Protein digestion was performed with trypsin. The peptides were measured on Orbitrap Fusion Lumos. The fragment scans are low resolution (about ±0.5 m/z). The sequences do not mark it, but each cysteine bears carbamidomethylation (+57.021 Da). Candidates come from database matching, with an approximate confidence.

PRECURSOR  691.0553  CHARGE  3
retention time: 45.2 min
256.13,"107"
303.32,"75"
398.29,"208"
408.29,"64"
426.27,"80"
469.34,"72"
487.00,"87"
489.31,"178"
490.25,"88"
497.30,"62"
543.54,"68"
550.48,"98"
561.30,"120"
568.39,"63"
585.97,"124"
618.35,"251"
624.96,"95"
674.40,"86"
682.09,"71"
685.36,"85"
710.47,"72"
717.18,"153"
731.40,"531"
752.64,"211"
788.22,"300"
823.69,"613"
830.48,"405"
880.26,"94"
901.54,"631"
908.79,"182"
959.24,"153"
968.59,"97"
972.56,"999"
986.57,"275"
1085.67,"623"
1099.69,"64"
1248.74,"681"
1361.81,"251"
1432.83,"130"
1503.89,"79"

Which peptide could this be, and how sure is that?
GPTGIAAAALYIAAVLEGEKR, 0.99

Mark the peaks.
- y9, 972.56
- y11, 1248.74
- y8, 901.54
- y10, 1085.67
- y16++, 823.69
- y6, 731.40
- y7, 830.48
- y15++, 788.22
- b11, 986.57
- y5, 618.35
- y12, 1361.81
- y14++, 752.64
- a5, 398.29
- y18++, 908.79
- y4, 489.31
- y13++, 717.18
- y19++, 959.24
- y13, 1432.83
- b13++, 585.97
- b3, 256.13
- b12++, 550.48
- b11-H2O, 968.59
- y11++, 624.96
- y17++, 880.26
- y9++, 487.00
- p-H2O+++, 685.36
- b5, 426.27
- y14, 1503.89
- y2, 303.32
- a6, 469.34
- b9, 710.47
- y10++, 543.54
- b5-H2O, 408.29
- b12, 1099.69
- b7, 568.39
- b6, 497.30

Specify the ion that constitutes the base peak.
At m/z 972.56: y9, corresponding to the last 9 residues (AAVLEGEKR), charge 1+.

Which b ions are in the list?
b3, b5, b6, b7, b9, b11, b12 and b13.

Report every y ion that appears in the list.
y2, y4, y5, y6, y7, y8, y9, y10, y11, y12, y13, y14, y15, y16, y17, y18 and y19.